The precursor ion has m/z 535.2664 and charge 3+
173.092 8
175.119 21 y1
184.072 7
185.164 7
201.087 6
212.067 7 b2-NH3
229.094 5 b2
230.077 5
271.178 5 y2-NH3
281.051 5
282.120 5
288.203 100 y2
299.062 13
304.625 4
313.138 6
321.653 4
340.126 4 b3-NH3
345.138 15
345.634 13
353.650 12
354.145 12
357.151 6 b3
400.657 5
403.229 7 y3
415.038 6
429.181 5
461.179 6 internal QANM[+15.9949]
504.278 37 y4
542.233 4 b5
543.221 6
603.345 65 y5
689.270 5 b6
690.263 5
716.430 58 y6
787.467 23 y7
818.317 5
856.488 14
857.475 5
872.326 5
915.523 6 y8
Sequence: NNQANM[+15.9949]QALVTDLR, probability 0.99
Elemental formula: C64H110N22O24S
Theoretical neutral mass: 1602.7784 Da
Matched intensity: 67%
Backbone bonds with an ion: 11 of 13
Organism: Legionella pneumophila
Measured neutral mass: 1602.777 Da

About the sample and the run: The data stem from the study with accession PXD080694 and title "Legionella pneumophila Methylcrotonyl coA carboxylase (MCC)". The study's record names Legionella pneumophila subsp. pneumophila and Legionella pneumophila subsp. pneumophila str. Philadelphia 1. Sample conditions: strain: Philadelphia 1 (ATCC 33152); extract: StrepXT affinity purification, SDS-PAGE gel band. The proteins were cleaved with trypsin. The experiment used Orbitrap Exploris 240 as its mass spectrometer.